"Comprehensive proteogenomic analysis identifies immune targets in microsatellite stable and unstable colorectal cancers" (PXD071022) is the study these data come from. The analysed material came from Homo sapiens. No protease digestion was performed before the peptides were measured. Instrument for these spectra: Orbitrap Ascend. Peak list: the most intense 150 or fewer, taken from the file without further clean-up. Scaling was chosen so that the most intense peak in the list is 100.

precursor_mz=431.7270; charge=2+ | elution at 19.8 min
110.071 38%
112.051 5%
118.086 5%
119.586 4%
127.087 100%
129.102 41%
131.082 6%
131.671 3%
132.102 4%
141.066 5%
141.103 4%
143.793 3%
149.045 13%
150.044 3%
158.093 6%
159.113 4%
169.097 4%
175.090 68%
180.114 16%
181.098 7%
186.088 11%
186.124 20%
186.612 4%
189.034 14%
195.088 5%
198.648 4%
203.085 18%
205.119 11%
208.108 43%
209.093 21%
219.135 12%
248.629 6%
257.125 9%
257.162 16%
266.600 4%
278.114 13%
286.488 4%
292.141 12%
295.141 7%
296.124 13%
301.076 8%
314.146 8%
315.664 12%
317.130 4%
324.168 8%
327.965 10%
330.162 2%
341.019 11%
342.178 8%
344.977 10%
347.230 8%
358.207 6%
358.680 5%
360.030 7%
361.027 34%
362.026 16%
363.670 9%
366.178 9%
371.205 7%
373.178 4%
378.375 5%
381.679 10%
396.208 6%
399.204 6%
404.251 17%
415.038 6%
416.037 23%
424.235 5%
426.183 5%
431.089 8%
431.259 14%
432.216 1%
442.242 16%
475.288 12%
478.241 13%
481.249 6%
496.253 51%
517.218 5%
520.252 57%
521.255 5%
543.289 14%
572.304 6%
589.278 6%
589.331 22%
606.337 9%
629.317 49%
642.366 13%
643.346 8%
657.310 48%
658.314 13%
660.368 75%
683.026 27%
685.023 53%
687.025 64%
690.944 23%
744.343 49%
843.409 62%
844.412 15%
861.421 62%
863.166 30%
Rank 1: AMANAGKTV [confident, 99%]
PTMs: none
Elemental formula: C35H63N11O12S
Theoretical neutral mass: 861.4378 Da
Mass error: +1.9 ppm
Share of listed intensity explained: 15%
Backbone bonds with an ion: 8 of 8
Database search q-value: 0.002
Taxon: Homo sapiens
Order not shown by the fragments: none
Annotated peaks: 118.086: y1 +V, 219.135: y2 +T, 347.230: y3 +K, 404.251: y4 +G, 475.288: y5 +A, 589.331: y6 +N, 660.368: y7 +A, 396.208: y8^2+ +M, 203.085: b2 +AM, 572.304: y6-NH3, 643.346: y7-NH3, 175.090: a2